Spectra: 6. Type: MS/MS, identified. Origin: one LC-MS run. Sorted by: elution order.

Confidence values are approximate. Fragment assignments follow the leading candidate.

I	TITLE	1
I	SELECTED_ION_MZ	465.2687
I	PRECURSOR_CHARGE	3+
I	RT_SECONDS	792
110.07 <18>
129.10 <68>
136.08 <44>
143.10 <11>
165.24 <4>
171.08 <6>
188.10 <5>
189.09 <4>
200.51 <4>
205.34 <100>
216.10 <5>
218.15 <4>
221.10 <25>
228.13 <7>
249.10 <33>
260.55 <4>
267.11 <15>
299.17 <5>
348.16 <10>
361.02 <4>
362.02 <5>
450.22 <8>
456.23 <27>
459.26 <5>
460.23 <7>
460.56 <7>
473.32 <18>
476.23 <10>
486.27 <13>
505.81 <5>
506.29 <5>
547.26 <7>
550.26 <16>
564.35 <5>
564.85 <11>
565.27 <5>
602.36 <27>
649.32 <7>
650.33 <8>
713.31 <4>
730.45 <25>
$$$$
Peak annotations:
473.32 y4
602.36 y5
730.45 y6
564.35 y10 2+
267.11 b2
565.27 b5
249.10 b2-H2O
348.16 b3-H2O
476.23 b4-H2O
547.26 b5-H2O
459.26 precursor-H2O 3+
299.17 int. VQA
110.07 imm. H
Putative IDs: {"EHVQAVKEGRLK": "90%"}
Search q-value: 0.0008
Source protein: DNA-directed RNA polymerase subunit beta (PF1564, Q8U0M3)
Location: 589-600

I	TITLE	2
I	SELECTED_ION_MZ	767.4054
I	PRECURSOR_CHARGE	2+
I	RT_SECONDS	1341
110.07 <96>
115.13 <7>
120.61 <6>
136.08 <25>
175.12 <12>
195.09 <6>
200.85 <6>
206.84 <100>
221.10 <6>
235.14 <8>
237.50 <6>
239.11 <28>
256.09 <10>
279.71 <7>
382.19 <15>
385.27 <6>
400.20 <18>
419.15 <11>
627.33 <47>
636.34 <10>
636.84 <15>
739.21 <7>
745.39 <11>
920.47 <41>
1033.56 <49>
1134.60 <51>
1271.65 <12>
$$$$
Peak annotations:
175.12 y1
920.47 y9
1033.56 y10
1134.60 y11
1271.65 y12
636.34 y12 2+
400.20 b3
636.84 b12 2+
627.33 y12-H2O 2+
382.19 b3-H2O
235.14 a2
221.10 int. HT-H2O
239.11 int. HT
110.07 imm. H
136.08 imm. Y
Putative IDs: {"YVHTLNSTAIATSR": "90%"}
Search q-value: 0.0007
Source protein: Serine--tRNA ligase (serS, Q8U1K2)
Location: 399-412

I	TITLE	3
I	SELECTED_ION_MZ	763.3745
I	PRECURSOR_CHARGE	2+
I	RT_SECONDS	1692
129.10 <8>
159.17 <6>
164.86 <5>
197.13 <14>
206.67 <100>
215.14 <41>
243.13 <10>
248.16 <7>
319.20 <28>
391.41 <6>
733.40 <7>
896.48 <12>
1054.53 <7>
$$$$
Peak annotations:
248.16 y2
319.20 y3
733.40 y7
896.48 y8
1054.53 y10
243.13 b2
129.10 y1-H2O
215.14 a2
Putative IDs: {"ELNDGTYDVSIATK": "90%"}
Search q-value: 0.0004
Source protein: Ferritin-like-encapsulin shell fusion protein (enc, Q8U1L4)
Location: 178-191

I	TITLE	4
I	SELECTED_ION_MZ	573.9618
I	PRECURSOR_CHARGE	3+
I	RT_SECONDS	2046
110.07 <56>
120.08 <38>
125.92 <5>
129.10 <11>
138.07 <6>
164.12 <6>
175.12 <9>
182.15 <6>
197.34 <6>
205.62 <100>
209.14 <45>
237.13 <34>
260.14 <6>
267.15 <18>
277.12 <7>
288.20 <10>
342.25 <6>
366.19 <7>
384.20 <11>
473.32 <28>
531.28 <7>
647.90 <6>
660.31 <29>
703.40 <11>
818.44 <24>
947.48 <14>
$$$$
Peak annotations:
175.12 y1
288.20 y2
473.32 y4
703.40 y6
818.44 y7
947.48 y8
237.13 b2
384.20 b3
531.28 b4
660.31 b5
366.19 b3-H2O
209.14 a2
277.12 int. FE
110.07 imm. H
120.08 imm. F
Putative IDs: {"HVFFELEDETGKIR": "99%"}
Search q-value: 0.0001
Source protein: tRNA(Ile2) 2-agmatinylcytidine synthetase TiaS (tiaS, A0A5C0XU96)
Location: 284-297

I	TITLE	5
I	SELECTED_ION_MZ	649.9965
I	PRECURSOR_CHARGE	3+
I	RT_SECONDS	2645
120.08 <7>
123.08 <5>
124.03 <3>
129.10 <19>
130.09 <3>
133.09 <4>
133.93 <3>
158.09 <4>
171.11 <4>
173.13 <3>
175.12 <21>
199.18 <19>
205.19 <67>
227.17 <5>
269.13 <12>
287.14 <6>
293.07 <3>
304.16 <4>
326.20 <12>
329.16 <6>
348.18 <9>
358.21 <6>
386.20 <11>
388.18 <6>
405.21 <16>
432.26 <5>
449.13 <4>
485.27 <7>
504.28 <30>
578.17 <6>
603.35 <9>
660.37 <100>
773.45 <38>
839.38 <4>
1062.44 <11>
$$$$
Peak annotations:
175.12 y1
304.16 y2
405.21 y3
504.28 y4
603.35 y5
660.37 y6
773.45 y7
287.14 b4
386.20 b5
485.27 b6
1062.44 b11
158.09 y1-NH3
388.18 y3-NH3
269.13 b4-H2O
358.21 a5
171.11 int. AV
199.18 int. IL-CO
227.17 int. IL
449.13 int. M(ox)EGD
Putative IDs: {"AGSAVVM(ox)EGDEILGVVTER": "99%"}
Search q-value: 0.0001
Source protein: Inosine-5'-monophosphate dehydrogenase related protein II (PF1953, Q8TZN4)
Location: 36-54

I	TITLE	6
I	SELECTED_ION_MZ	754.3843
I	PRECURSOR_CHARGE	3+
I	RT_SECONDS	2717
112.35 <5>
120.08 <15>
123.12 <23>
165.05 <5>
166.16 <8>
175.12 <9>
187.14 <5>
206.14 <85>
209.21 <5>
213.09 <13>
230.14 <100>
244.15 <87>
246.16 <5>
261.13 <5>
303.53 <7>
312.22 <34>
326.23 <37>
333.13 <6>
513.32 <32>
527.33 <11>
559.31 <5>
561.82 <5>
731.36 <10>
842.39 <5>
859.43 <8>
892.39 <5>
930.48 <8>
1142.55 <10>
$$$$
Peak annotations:
175.12 y1
246.16 y2
559.31 y5
731.36 y7
859.43 y8
930.48 b8
1142.55 b10
842.39 y8-NH3
120.08 imm. F
Putative IDs: {"RFPFPVGEPDFIQGDEAIAR": "90%"}
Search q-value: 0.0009
Source protein: 2-oxoglutarate synthase subunit KorA (PFDSM3638_08905, A0A5C0XQN2)
Location: 4-23

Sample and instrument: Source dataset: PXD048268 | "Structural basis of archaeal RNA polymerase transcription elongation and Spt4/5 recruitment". Sample: Pyrococcus furiosus. Structure-function study of archaeal RNA polymerase and Spt4/5 in Pyrococcus furiosus. Affinity purification-mass spectrometry compared His-tagged RNA polymerase (rpoD-tagged strain) pulldowns with a His-tag-only control strain to identify interacting proteins, four replicates each. Proteins were proteolysed with trypsin. Instrument for these spectra: Q Exactive HF.